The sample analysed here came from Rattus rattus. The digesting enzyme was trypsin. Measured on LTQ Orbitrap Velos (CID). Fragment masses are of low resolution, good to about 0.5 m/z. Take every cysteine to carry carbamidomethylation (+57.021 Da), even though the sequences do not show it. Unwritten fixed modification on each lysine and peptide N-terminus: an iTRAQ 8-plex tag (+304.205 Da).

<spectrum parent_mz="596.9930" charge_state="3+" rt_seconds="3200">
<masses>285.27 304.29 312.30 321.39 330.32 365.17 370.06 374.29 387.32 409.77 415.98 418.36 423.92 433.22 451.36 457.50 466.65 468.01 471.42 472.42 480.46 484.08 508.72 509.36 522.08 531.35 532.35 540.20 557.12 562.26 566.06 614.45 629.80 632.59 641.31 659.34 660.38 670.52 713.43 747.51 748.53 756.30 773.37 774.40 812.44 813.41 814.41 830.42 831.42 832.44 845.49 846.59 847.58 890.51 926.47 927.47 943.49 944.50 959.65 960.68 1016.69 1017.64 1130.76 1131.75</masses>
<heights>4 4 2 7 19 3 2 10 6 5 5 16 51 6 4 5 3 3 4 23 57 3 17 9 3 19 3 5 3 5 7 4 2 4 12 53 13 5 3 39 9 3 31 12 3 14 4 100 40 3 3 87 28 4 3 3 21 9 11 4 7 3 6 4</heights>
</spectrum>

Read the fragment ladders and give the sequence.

The neutral mass of the precursor (m/z 596.9930, 3+) is 1787.957 Da.

The y series is read from the C-terminus and starts from water plus a proton (19.018):
y2 304.29: +285.27 = a gap (could be E + R, or V + W, in either order)
y3 433.22: +128.93 = E
y4 562.26: +129.04 = E
y5 659.34: +97.08 = P
y6 773.37: +114.03 = N
y7 830.42: +57.05 = G
y8 943.49: +113.07 = L/I
From the final y ion to the whole peptide (MH+): 845.47 = a gap that this step does not resolve

Beginning at a proton (1.007), read the b ions from the N-terminus:
b1 418.36: +417.35 = L/I with the terminal +304.21
b2 531.35: +112.99 = L/I
b3 632.59: +101.24 = T
b4 747.51: +114.92 = D
b5 846.59: +99.08 = V
b6 959.65: +113.06 = L/I
b7 1016.69: +57.04 = G
b8 1130.76: +114.07 = N

So far the sequence reads LLTDVLGNPEE[285.27], with masses in place of the unread parts. Mass does not tell L from I, so L stands for either.

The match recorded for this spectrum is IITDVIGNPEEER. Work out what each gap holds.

285.27: ER, 285.144 by calculation
Its calculated mass is 1787.957 Da, and the precursor gives 1787.957.

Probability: 99%
Annotation: 304.29 = y2; 433.22 = y3; 562.26 = y4; 659.34 = y5; 330.32 = y5^2; 773.37 = y6; 387.32 = y6^2; 830.42 = y7; 943.49 = y8; 472.42 = y8^2; 629.80 = y11^2; 418.36 = b1; 531.35 = b2; 632.59 = b3; 747.51 = b4; 374.29 = b4^2; 846.59 = b5; 423.92 = b5^2; 959.65 = b6; 480.46 = b6^2; 1016.69 = b7; 508.72 = b7^2; 1130.76 = b8; 566.06 = b8^2; 641.31 = y5-H2O; 812.44 = y7-H2O; 813.41 = y7-NH3; 926.47 = y8-NH3; 532.35 = b2 isotope; 660.38 = y5 isotope; 748.53 = b4 isotope; 774.40 = y6 isotope; 814.41 = y7-NH3 isotope; 831.42 = y7 isotope; 847.58 = b5 isotope; 944.50 = y8 isotope; 960.68 = b6 isotope; 1017.64 = b7 isotope; 1131.75 = b8 isotope